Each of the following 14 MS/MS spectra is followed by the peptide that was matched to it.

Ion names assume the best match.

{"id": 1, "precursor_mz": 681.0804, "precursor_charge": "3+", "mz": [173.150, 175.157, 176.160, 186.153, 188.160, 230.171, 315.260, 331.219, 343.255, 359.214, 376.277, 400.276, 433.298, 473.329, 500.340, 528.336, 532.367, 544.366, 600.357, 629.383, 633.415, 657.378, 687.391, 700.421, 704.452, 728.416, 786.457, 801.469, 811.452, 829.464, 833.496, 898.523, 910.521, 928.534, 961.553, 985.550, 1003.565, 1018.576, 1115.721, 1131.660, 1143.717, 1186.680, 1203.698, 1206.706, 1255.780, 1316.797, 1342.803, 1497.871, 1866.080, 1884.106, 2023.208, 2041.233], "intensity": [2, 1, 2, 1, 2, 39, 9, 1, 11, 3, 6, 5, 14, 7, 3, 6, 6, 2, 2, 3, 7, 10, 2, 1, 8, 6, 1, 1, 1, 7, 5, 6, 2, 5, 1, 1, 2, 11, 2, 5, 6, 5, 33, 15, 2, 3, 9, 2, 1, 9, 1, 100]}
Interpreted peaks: y1 +K[TMT6plex] 376.28; y2 +P 473.33; y3 +A 544.37; y5 +QE 801.47; y6 +P 898.52; y7 +K[TMT6plex] 1255.78; b1 +[TMT6plex]-E 359.21; b3 +LQ 600.36; b4 +S 687.39; b5 +V 786.46; b6 +K[TMT6plex] 1143.72; b9 +PQE 1497.87; a1 331.22; a6 1115.72; prec 2041.23; whole tag 230.17
Peptide call: [TMT6plex]-ELQSVK[TMT6plex]PQEAPK[TMT6plex] [very likely, 90%]
Intensity explained: 46%
Protein's organism: Homo sapiens

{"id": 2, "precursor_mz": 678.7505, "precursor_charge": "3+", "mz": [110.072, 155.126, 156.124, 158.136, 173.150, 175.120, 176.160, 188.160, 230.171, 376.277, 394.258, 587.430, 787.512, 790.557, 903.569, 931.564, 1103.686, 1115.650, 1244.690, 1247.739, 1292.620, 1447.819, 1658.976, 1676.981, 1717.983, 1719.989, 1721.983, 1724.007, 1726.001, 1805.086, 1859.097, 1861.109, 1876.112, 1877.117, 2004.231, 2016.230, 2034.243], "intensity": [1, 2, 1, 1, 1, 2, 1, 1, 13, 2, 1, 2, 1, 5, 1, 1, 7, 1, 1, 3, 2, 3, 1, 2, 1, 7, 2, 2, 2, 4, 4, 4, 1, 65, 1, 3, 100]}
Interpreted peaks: y1 +K[TMT6plex] 376.28; y3 +GK[TMT6plex] 790.56; y6 +PSE 1103.69; y8 +GS 1247.74; y10 +AE 1447.82; b1 +[TMT6plex]-K[TMT6plex] 587.43; b3 +AE 787.51; b3++ 394.26; b5 +GS 931.56; b7 +PS 1115.65; b8 +E 1244.69; b10 +GK[TMT6plex] 1658.98; a5 903.57; prec 2034.24; whole tag 230.17
Peptide call: [TMT6plex]-K[TMT6plex]AEGSPSEGK[TMT6plex]K[TMT6plex] [very likely, 90%]
Intensity explained: 57%
Protein's organism: Homo sapiens

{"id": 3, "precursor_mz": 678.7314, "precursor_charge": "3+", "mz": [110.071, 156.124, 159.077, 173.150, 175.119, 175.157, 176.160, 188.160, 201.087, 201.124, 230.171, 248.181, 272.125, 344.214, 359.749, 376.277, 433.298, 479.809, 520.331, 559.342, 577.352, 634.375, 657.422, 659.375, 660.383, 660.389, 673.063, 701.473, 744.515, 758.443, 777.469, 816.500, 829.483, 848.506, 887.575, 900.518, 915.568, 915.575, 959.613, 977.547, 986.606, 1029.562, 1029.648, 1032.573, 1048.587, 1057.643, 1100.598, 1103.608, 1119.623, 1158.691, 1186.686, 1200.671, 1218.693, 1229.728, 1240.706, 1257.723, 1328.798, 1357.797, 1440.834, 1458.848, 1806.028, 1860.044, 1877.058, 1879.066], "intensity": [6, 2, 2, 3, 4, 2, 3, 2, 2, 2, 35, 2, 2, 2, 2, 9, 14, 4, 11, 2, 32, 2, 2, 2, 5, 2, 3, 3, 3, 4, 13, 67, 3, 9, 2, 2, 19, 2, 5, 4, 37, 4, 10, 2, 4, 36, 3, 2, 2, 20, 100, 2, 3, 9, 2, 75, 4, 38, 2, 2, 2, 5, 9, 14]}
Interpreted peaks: y1 +K[TMT6plex] 376.28; y2 +G 433.30; y3 +S 520.33; y4 +G 577.35; y6 +VT 777.47; y7 +A 848.51; y8 +E 977.55; y9 +A 1048.59; y10 +A 1119.62; y11 +V 1218.69; b1 +[TMT6plex]-N 344.21; b2 +K[TMT6plex] 701.47; b3 +D 816.50; b4 +V 915.57; b5 +A 986.61; b6 +A 1057.64; b7 +E 1186.69; b8 +A 1257.72; y4-H2O 559.34; y5-H2O 660.39; y11-H2O 1200.67; b8-NH3 1240.71; a4 887.58; a6 1029.65; a7 1158.69; a8 1229.73; prec-NH3+++ 673.06; int(TG) 159.08; int(AE) 201.09; int(VT) 201.12; int(AAE) 272.13; whole tag 230.17
Peptide call: [TMT6plex]-NK[TMT6plex]DVAAEAVTGSGK[TMT6plex] [near certain, 99%]
Intensity explained: 79%
Protein's organism: Homo sapiens

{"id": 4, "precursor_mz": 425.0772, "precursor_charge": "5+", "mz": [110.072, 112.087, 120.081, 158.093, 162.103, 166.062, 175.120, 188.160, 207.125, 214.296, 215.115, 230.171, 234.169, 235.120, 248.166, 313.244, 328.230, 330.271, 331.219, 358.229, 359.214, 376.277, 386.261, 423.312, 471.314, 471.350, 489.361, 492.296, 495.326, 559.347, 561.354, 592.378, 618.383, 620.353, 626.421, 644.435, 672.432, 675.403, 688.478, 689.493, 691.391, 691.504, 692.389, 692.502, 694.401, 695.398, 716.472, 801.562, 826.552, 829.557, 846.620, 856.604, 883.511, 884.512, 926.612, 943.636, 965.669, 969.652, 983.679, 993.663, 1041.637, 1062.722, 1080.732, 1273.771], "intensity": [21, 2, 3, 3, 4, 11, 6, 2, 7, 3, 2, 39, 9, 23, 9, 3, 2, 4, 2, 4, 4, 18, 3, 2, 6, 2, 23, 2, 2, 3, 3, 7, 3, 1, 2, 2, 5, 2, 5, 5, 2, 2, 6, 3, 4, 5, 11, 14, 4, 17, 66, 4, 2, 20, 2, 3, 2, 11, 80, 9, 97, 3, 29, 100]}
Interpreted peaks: y1 +K[TMT6plex] 376.28; y2 +L 489.36; y3 +K[TMT6plex] 846.62; y4 +H 983.68; y5 +P 1080.73; b1 +[TMT6plex]-E 359.21; b2 +K[TMT6plex] 716.47; b3 +I 829.56; b4 +P 926.61; b5 +D 1041.64; y2-H2O 471.35; y4-H2O 965.67; a1 331.22; a2 688.48; a3 801.56; int(PH-CO) 207.13; int(PH) 235.12; int(HK[TMT6plex]) 495.33; int(PHK[TMT6plex]) 592.38; H immonium 110.07; whole tag 230.17
Peptide call: [TMT6plex]-EK[TMT6plex]IPDPHK[TMT6plex]LK[TMT6plex] [near certain, 99%]
Intensity explained: 62%
Protein's organism: Homo sapiens

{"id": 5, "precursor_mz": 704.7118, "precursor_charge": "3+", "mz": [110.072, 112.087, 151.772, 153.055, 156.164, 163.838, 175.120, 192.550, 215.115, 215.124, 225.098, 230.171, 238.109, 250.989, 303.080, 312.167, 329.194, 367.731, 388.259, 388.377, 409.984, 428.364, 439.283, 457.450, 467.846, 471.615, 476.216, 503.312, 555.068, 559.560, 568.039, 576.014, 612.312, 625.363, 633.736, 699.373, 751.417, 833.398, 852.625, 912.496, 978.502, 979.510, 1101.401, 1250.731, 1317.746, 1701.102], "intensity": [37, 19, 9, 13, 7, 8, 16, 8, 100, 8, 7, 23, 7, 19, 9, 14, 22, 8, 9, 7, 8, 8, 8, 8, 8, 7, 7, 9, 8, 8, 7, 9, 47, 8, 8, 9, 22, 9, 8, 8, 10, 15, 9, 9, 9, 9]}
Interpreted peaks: y1 +R 175.12; y3 +PG 329.19; y6 +PGE 612.31; b3++ +[TMT6plex]-K[TMT6plex]ST 388.26; b8++ 625.36; y2-NH3 215.12; y3-NH3 312.17; int(SH) 225.10; H immonium 110.07; R-NH3 immonium 112.09; whole tag 230.17
Peptide call: [TMT6plex]-K[TMT6plex]STTQASSHNPGEPGR [very likely, 90%]
Intensity explained: 49%
Protein's organism: Homo sapiens

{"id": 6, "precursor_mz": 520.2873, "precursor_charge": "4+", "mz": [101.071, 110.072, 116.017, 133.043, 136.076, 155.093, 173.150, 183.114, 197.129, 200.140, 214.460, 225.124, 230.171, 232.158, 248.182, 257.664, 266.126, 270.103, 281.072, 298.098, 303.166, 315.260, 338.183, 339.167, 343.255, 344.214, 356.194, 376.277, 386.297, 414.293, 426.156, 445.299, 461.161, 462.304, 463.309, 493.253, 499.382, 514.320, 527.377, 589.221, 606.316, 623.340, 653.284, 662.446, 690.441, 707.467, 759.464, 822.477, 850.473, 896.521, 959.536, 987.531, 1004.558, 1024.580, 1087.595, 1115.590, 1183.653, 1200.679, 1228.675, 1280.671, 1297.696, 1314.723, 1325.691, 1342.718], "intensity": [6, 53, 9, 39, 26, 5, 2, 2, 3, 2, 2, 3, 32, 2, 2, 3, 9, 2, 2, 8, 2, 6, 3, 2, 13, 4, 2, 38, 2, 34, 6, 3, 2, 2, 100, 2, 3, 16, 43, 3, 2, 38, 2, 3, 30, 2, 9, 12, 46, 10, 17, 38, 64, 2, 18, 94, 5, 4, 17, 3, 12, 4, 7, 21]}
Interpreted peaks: y1 +K[TMT6plex] 376.28; y2 +S 463.31; y2++ 232.16; y3 +C[Carbamidomethyl] 623.34; b1 +[TMT6plex]-I 343.26; b2 +A 414.29; b3 +L 527.38; b4 +Y 690.44; b5 +C[Carbamidomethyl] 850.47; b6 +H 987.53; b7 +Q 1115.59; b8 +L 1228.68; b9 +N 1342.72; y2-H2O 445.30; y3-NH3 606.32; y3-H2O++ 303.17; b9-NH3 1325.69; a1 315.26; a2 386.30; a3 499.38; a4 662.45; a5 822.48; a6 959.54; a7 1087.60; a8 1200.68; a9 1314.72; int(HQ) 266.13; int(C[Carbamidomethyl]H-CO) 270.10; int(C[Carbamidomethyl]H) 298.10; int(QLN) 356.19; int(C[Carbamidomethyl]HQ) 426.16; int(YC[Carbamidomethyl]H) 461.16; int(HQLN) 493.25; int(YC[Carbamidomethyl]HQ) 589.22; Q immonium 101.07; H immonium 110.07; C(cam) immonium 133.04; Y immonium 136.08; whole tag 230.17
Peptide call: [TMT6plex]-IALYC[Carbamidomethyl]HQLNIC[Carbamidomethyl]SK[TMT6plex] [near certain, 99%]
Intensity explained: 82%

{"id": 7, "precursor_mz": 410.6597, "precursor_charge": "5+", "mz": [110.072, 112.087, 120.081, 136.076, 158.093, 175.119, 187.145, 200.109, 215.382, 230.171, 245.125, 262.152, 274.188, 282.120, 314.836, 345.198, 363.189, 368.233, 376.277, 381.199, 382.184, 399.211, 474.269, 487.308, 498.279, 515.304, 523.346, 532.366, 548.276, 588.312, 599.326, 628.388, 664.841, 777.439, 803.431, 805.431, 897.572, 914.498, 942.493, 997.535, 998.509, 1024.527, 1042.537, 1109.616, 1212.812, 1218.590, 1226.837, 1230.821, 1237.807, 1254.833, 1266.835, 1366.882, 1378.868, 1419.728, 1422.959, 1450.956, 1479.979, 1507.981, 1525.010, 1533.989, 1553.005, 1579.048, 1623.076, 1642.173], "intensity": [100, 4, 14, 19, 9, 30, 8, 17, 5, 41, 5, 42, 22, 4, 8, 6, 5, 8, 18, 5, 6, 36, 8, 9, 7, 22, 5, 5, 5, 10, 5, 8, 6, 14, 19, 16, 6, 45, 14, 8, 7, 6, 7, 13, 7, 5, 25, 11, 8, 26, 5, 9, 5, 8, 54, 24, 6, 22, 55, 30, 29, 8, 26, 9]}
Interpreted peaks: y1 +R 175.12; y2 +S 262.15; y3 +H 399.21; y3++ 200.11; y4 +V 498.28; y5 +T 599.33; b1 +[TMT6plex]-D 345.20; b3 +GL 515.30; b4 +I 628.39; b6 +IR 897.57; b7 +K[TMT6plex] 1254.83; b9 +PV 1450.96; y1-NH3 158.09; y2-NH3 245.13; y3-H2O 381.20; y3-NH3 382.18; y7-H2O 777.44; b7-NH3 1237.81; b10-H2O 1533.99; a3 487.31; a7 1226.84; a9 1422.96; H immonium 110.07; R-NH3 immonium 112.09; whole tag 230.17
Peptide call: [TMT6plex]-DGLIIRK[TMT6plex]PVTVHSR [near certain, 99%]
Intensity explained: 52%
Protein's organism: Homo sapiens

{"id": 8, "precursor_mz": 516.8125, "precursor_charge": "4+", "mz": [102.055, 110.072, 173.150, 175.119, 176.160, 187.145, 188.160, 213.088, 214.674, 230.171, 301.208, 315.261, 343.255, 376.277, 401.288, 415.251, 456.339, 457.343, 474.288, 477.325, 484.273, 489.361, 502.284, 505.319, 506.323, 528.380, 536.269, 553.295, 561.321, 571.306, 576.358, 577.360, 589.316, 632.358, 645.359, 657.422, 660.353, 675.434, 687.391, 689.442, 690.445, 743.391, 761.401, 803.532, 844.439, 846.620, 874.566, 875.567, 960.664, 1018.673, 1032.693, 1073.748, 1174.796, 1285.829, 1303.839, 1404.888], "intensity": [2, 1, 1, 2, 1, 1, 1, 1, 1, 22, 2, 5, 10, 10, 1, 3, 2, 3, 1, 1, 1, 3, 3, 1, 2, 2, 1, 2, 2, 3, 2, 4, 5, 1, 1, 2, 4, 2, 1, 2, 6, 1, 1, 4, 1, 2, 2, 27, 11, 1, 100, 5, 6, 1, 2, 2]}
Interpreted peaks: y1 +K[TMT6plex] 376.28; y2 +L 489.36; y3 +K[TMT6plex] 846.62; y4 +N 960.66; y5 +I 1073.75; y6 +T 1174.80; y7 +E 1303.84; y8 +T 1404.89; b1 +[TMT6plex]-A 301.21; b2 +N 415.25; b3 +S 502.28; b4 +S 589.32; b5 +A 660.35; b6 +T 761.40; y7-H2O 1285.83; b3-H2O 484.27; b4-H2O 571.31; b6-H2O 743.39; a3 474.29; a4 561.32; a5 632.36; E immonium 102.06; whole tag 230.17
Peptide call: [TMT6plex]-ANSSATETINK[TMT6plex]LK[TMT6plex] [near certain, 99%]
Intensity explained: 32%
Protein's organism: Homo sapiens

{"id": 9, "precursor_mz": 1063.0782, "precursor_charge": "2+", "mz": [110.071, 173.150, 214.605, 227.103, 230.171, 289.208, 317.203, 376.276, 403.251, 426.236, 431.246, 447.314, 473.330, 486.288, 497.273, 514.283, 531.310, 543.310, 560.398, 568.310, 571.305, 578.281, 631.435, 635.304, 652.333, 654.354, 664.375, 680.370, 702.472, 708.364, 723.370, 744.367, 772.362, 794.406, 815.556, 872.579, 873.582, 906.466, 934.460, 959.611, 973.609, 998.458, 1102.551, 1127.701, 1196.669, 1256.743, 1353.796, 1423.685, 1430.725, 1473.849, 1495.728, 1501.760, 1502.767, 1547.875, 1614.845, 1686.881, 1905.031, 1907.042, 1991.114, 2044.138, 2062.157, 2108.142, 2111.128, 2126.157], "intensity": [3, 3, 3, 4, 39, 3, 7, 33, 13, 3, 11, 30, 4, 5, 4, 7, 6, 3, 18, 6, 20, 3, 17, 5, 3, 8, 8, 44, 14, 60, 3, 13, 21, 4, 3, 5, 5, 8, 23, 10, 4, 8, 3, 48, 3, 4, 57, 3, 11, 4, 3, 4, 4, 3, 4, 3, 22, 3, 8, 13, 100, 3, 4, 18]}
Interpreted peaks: y1 +K[TMT6plex] 376.28; y2 +A 447.31; y3 +L 560.40; y4 +A 631.44; y5 +A 702.47; y6 +L 815.56; y7 +G 872.58; y8 +S 959.61; y10 +PA 1127.70; y11 +E 1256.74; y12 +P 1353.80; y14 +GH 1547.88; b1 +[TMT6plex]-S 317.20; b2 +N 431.25; b3 +M[Oxidation] 578.28; b4 +G 635.30; b5 +H 772.36; b7 +PE 998.46; b12 1423.69; b3-CH4SO 514.28; b4-CH4SO 571.31; b5-CH4SO 708.36; b7-CH4SO 934.46; b9-CH4SO 1102.55; b13-CH4SO 1430.73; b14-CH4SO 1501.76; b15-CH4SO 1614.85; a1 289.21; a2 403.25; a5 744.37; int(PASGL) 426.24; int(PASGLA) 497.27; H immonium 110.07; whole tag 230.17; y7 isotope 873.58; b14-CH4SO isotope 1502.77
Peptide call: [TMT6plex]-SNM[Oxidation]GHPEPASGLAALAK[TMT6plex] [near certain, 99%]
Intensity explained: 63%
Protein's organism: Homo sapiens

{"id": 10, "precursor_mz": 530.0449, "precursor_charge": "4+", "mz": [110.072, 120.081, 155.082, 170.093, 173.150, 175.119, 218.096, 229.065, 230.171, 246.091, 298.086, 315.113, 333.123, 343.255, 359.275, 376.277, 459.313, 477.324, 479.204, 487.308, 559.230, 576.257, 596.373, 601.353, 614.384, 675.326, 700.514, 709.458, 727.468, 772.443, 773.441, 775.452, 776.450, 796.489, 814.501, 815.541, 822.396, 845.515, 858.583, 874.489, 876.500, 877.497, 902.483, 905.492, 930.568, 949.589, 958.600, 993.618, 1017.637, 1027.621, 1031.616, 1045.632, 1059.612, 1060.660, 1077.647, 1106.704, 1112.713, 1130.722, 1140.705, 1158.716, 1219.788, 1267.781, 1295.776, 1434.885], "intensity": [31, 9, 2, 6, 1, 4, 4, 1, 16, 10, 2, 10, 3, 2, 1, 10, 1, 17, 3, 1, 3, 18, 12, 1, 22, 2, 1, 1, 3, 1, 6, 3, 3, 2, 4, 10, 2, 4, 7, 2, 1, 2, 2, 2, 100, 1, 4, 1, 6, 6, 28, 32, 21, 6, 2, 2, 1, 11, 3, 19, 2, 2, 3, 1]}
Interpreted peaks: y1 +R 175.12; y4 +GSC[Carbamidomethyl] 479.20; y5 +P 576.26; y6 +V 675.33; y7 +F 822.40; b3 +[TMT6plex]-EK[TMT6plex]E 845.52; b4 +L 958.60; b5 +S 1045.63; b6 +I 1158.72; b7 +H 1295.78; y5-NH3 559.23; b5-H2O 1027.62; b6-H2O 1140.71; a5 1017.64; a6 1130.72; a7 1267.78; H immonium 110.07; F immonium 120.08; whole tag 230.17
Peptide call: [TMT6plex]-EK[TMT6plex]ELSIHFVPGSC[Carbamidomethyl]R [near certain, 99%]
Intensity explained: 36%
Protein's organism: Homo sapiens

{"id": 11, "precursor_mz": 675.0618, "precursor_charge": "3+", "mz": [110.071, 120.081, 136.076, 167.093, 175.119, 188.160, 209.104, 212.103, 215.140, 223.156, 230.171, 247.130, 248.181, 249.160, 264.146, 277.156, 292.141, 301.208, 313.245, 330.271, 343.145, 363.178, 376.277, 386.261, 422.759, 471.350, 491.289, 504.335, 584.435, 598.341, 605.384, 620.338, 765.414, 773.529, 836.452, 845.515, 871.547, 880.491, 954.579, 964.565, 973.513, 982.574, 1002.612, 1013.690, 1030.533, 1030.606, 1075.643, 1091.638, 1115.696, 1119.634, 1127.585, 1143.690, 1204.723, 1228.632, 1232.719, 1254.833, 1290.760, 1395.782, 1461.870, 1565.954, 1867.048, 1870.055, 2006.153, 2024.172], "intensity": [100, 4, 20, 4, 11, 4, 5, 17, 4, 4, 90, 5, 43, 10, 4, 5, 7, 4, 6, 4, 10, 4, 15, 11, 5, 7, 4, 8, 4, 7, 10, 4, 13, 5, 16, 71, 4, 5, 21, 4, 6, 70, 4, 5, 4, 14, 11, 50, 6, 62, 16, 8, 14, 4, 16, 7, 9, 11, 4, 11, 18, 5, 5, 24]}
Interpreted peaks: y1 +R 175.12; y6 620.34; y8 +FL 880.49; b5 1030.61; b6 +L 1143.69; b7 +F 1290.76; a5 1002.61; a6 1115.70; F immonium 120.08; whole tag 230.17
Peptide call: [TMT6plex]-SNK[TMT6plex]QNLFLGSLTSR [very likely, 90%]
Intensity explained: 16%
Protein's organism: Homo sapiens

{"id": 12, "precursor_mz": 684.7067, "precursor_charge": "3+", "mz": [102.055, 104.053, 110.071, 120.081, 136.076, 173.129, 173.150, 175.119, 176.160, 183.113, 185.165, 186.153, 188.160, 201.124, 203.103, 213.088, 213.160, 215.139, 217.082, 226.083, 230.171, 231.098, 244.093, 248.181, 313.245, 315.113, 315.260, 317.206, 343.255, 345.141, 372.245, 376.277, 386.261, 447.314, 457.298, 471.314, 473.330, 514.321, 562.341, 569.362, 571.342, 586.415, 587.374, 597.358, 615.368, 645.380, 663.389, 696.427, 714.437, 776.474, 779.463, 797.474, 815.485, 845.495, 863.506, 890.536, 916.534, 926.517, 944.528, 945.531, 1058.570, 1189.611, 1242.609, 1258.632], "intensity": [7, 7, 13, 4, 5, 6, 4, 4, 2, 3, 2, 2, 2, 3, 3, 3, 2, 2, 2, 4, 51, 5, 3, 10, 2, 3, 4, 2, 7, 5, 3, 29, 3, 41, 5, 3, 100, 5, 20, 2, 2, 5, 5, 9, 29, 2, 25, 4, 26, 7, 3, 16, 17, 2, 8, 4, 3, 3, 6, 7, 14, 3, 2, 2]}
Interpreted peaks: y1 +K[TMT6plex] 376.28; y2 +A 447.31; y3 +D 562.34; y4 +T 663.39; y5 +L 776.47; y6 +S 863.51; b1 +[TMT6plex]-I 343.26; b2 +N 457.30; b3 +G 514.32; b4 +T 615.37; b5 +V 714.44; b6 +T 815.49; b7 +E 944.53; b8 +N 1058.57; b9 +M 1189.61; y4-H2O 645.38; y6-H2O 845.50; b4-H2O 597.36; b5-H2O 696.43; b6-H2O 797.47; b7-H2O 926.52; b10-H2O 1258.63; a1 315.26; a4 587.37; a7 916.53; int(TV-CO) 173.13; int(TV-H2O) 183.11; int(TV) 201.12; int(TE-CO) 203.10; int(TE-H2O) 213.09; int(LT) 215.14; int(TD) 217.08; int(EN-H2O) 226.08; int(TE) 231.10; int(EN) 244.09; int(TEN) 345.14; E immonium 102.06; M immonium 104.05; whole tag 230.17; b7 isotope 945.53
Peptide call: [TMT6plex]-INGTVTENMSLTDAK[TMT6plex] [near certain, 99%]
Intensity explained: 69%
Protein's organism: Homo sapiens

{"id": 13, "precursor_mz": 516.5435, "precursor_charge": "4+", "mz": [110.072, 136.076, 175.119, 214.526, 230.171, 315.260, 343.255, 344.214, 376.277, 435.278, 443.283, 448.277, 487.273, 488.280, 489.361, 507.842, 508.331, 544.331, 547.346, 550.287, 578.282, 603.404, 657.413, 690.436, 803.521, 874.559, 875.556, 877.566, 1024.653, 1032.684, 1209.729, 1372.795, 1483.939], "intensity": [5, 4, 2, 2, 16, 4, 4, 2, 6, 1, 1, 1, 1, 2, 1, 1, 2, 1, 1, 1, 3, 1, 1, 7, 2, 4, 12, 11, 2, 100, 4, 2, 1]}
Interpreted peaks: y1 +R 175.12; y7 1024.65; y10 +GGA 1209.73; y11 +Y 1372.80; b3 +[TMT6plex]-STC[Carbamidomethyl] 578.28; a3 550.29; Y immonium 136.08; whole tag 230.17
Peptide call: [TMT6plex]-STC[Carbamidomethyl]IYGGAPK[TMT6plex]GPQIR [very likely, 90%]
Intensity explained: 17%

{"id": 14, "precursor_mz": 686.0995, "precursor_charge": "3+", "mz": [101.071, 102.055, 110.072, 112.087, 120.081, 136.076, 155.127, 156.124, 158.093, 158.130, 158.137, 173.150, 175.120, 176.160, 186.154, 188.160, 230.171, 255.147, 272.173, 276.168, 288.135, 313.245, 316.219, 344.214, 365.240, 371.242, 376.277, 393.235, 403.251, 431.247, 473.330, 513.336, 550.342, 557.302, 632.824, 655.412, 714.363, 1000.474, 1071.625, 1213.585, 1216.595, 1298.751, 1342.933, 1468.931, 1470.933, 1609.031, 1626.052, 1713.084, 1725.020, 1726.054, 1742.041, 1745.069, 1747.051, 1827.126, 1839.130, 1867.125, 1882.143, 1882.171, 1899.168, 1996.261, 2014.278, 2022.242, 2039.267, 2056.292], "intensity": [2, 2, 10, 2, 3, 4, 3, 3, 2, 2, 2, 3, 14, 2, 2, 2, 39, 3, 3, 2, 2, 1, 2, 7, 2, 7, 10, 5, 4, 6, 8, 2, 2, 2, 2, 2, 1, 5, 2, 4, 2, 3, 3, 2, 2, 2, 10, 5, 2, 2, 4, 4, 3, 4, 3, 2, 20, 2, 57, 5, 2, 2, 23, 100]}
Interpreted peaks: y1 +R 175.12; y7 1342.93; y10 +PGE 1626.05; y11 +S 1713.08; b1 +[TMT6plex]-N 344.21; b2 +S 431.25; b5 +PGE 714.36; b6 +K[TMT6plex] 1071.63; b8 +IN 1298.75; b11 +LLK[TMT6plex] 1882.17; y1-NH3 158.09; y10-NH3 1609.03; a1 316.22; a2 403.25; prec 2056.29; E immonium 102.06; R-NH3 immonium 112.09; whole tag 230.17
Peptide call: [TMT6plex]-NSPGEK[TMT6plex]INLLK[TMT6plex]R [very likely, 90%]
Intensity explained: 47%
Protein's organism: Homo sapiens

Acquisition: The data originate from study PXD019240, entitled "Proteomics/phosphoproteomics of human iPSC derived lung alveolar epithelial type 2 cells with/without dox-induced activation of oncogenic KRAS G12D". The sample analysed here came from Homo sapiens. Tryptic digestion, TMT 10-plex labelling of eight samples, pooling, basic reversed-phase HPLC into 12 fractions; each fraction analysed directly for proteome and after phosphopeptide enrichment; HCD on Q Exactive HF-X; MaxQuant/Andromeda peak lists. The proteins underwent trypsin digestion. Acquisition instrument: Q Exactive HF-X. Where isotope peaks gave a fragment's charge, it was converted to its singly charged m/z.